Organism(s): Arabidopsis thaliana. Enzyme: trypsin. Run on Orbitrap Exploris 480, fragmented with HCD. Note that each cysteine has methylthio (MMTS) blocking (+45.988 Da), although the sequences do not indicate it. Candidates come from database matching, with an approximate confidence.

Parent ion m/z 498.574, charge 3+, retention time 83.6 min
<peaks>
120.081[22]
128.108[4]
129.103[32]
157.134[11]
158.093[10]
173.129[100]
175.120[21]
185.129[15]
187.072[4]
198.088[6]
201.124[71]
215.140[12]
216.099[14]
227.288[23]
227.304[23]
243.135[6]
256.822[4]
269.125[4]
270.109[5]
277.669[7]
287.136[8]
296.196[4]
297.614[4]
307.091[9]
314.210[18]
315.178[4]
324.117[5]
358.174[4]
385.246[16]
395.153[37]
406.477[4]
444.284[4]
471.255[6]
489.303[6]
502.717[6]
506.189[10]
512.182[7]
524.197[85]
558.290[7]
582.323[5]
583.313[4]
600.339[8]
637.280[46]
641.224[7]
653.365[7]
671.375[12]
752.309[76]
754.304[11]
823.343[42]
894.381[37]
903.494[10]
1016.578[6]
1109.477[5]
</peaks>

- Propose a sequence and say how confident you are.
  SLLASQAADIEACR [99%]

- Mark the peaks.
  - 157.134: LA-CO internal
- 158.093: y1-NH3+
- 173.129: a2+
- 175.120: y1+
- 185.129: LA internal
- 187.072: AD internal
- 198.088: SQ-H2O internal
- 201.124: b2+
- 215.140: IE-CO internal
- 216.099: SQ internal
- 243.135: IE internal
- 269.125: ASQ-H2O internal
- 287.136: ASQ internal
- 296.196: b3-H2O+
- 307.091: y2-NH3+
- 314.210: b3+
- 324.117: y2+
- 358.174: ASQA internal
- 385.246: b4+
- 395.153: y3+
- 502.717: y9-H2O++
- 506.189: y4-H2O+
- 524.197: y4+
- 582.323: b6-H2O+
- 583.313: b6-NH3+
- 600.339: b6+
- 637.280: y5+
- 653.365: b7-H2O+
- 671.375: b7+
- 752.309: y6+
- 823.343: y7+
- 894.381: y8+
- 1109.477: y10+

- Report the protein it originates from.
  Eukaryotic translation initiation factor isoform 4G-1 (EIF(ISO)4G1, Q93ZT6), residues 765 to 778 (other genes whose proteins hold it: 2).

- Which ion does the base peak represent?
  It is a2+ at m/z 173.129: the first 2 residues (SL), charge 1+, minus CO.

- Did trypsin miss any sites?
  No.